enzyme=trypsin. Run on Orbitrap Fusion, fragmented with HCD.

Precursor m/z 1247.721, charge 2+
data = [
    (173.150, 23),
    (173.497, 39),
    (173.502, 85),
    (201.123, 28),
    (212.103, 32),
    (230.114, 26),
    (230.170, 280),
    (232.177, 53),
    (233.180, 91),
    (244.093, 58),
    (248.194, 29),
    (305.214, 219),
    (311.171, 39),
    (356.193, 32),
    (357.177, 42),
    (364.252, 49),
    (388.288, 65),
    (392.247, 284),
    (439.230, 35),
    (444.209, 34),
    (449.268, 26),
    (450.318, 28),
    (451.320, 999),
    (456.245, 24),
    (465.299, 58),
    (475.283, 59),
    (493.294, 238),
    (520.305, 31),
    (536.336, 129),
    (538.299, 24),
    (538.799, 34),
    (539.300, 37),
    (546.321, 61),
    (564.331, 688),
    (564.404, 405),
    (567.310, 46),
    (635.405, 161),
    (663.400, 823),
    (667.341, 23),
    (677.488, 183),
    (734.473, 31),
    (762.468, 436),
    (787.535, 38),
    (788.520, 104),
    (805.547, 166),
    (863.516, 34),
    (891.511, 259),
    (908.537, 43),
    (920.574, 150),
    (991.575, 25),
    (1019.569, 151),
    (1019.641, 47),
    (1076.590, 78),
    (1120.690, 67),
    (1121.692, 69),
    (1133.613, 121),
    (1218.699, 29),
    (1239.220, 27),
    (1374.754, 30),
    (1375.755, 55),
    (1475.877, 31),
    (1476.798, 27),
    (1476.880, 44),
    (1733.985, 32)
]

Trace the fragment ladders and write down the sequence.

Precursor m/z = 1247.721, charge = 2+, neutral mass = 2493.427 Da.

We read the y series from the C-terminus, starting from water plus a proton (19.018):
y1 451.320: +432.302 = K(+304.21)
y2 564.404: +113.084 = L/I
y3 677.488: +113.084 = L/I
y4 805.547: +128.059 = Q
y5 920.574: +115.027 = D
y6 1019.641: +99.067 = V
y7 1120.690: +101.049 = T
y ion 1475.877: +355.187 = residues not identified by this step
Taking the last y ion from MH+ leaves 1018.56 = residues not identified by this step

Reading the b ions from the N-terminus, with a proton (1.007) as the start:
b1 392.247: +391.240 = S with the terminal +304.21
b2 493.294: +101.047 = T
b3 564.331: +71.037 = A
b4 663.400: +99.069 = V
b5 762.468: +99.068 = V
b6 891.511: +129.043 = E
b7 1019.569: +128.058 = Q
b8 1076.590: +57.021 = G
b9 1133.613: +57.023 = G
b11 1374.754: +241.141 = perhaps L/I + Q (order unknown)

These steps get as far as (tmtpro)-STAVVEQGG[gap 241.141]TVDQLLK(tmtpro), leaving the gaps open. Any L could be I.

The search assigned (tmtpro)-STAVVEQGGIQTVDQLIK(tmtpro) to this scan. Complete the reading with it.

- IQ: calculated 241.143, observed 241.141
Total: 2493.430 Da calculated, 2493.427 Da from the precursor.

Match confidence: 0.99
Interpreted peaks:
mz,ion
451.320,y_1
663.400,b_4
564.331,b_3
762.468,b_5
564.404,y_2
392.247,b_1
891.511,b_6
493.294,b_2
305.214,tag ion
677.488,y_3
805.547,y_4
635.405,a_4
1019.569,b_7
920.574,y_5
536.336,a_3
1133.613,b_9
788.520,y_4-NH3
1076.590,b_8
1121.692,y_7 iso1
1120.690,y_7
546.321,b_3-H2O
475.283,b_2-H2O
244.093,int(DQ)
465.299,a_2
364.252,a_1
1019.641,y_6
1476.880,y_11 iso1
357.177,int(VEQ)
787.535,y_4-H2O
863.516,a_6
444.209,int(QTVD)
356.193,int(QGGI)
212.103,int(QT-H2O)
734.473,a_5
1475.877,y_11
1374.754,b_11
201.123,int(TV)
1239.220,parent-NH3++
230.114,int(QT)
991.575,a_7
456.245,int(VVEQ)